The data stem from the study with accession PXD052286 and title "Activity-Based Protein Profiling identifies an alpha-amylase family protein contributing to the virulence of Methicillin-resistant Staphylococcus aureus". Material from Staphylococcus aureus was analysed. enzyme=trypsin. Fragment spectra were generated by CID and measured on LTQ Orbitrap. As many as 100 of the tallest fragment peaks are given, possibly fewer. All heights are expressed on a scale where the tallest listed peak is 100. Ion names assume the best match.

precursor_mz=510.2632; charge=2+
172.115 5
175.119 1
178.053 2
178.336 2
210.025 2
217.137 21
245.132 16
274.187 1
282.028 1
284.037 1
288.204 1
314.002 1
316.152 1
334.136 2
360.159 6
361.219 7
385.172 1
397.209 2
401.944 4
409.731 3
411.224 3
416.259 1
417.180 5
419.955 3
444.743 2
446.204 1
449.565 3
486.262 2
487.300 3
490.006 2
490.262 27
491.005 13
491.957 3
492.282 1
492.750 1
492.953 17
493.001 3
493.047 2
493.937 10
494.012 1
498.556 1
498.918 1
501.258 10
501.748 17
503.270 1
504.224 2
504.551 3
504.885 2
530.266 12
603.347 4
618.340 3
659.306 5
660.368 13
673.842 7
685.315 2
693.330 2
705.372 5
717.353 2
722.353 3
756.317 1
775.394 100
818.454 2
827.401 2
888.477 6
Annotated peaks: 775.394: y7, 490.262: y4, 217.137: a2, 501.748: parent-NH3^2+, 245.132: b2, 660.368: y6, 530.266: b5, 501.258: parent-H2O^2+, 361.219: y3, 360.159: b3, 888.477: y8, 417.180: b4, 659.306: b6, 603.347: y5, 444.743: y8^2+, 827.401: b8-H2O, 175.119: y1, 274.187: y2, 316.152: int(ESV)
ID: MIDGIESVR
How sure: firm
Also possible: none found
Monoisotopic mass: 1018.5117 Da
Precursor error: +0.1 ppm
Share of listed intensity explained: 65%
Bond coverage: 8 of 8
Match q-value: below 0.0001
Observed mass: 1018.512 Da
Residues whose order the peaks leave open: none